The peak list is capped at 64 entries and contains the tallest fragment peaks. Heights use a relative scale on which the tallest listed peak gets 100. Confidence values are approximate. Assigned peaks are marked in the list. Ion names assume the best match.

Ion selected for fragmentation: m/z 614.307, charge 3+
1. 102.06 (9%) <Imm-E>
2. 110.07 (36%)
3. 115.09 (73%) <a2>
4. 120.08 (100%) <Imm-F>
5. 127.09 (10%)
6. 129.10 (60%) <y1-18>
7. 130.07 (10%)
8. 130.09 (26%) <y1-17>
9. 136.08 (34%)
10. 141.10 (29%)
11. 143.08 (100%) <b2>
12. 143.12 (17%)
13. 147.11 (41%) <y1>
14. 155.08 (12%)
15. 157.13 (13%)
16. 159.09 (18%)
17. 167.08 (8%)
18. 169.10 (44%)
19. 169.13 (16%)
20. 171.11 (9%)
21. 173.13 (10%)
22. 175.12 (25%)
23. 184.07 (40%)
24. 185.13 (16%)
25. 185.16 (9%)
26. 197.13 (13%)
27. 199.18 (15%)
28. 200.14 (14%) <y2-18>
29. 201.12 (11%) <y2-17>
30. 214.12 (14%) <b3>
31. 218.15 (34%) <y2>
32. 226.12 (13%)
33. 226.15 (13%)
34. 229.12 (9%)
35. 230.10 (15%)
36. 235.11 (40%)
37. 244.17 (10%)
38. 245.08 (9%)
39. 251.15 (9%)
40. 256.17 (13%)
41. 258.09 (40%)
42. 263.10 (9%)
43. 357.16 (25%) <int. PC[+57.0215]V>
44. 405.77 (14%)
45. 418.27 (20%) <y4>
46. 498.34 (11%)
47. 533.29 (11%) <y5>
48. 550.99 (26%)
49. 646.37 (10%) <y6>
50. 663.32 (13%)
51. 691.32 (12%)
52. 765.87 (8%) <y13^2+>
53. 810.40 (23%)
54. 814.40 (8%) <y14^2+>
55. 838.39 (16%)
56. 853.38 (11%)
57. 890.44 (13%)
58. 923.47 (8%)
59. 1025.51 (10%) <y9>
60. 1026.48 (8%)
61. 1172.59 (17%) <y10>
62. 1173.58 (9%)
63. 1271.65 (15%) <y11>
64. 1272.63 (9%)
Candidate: AAAPC[+57.0215]VVFLDELDSIAK + a sodium ion in place of a proton (+21.982 Da) (site open)
Certainty: fairly high, 90%
Protein match: Cell division control protein Cdc48 (NCU00018, U9W4Q2)
Protein positions: 589-605

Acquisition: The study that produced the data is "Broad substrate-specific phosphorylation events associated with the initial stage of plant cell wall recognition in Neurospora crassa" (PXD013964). The sample analysed here came from Neurospora crassa. Experimental condition: strain: FGSC 2489; genotype: wild type; medium: Vogel's salts, pre-grown on 2% sucrose; treatment: D-galacturonic acid + L-rhamnose; dose: 1 mM each; time: 2 minute. Digested with trypsin. Note that the instrument was Q Exactive.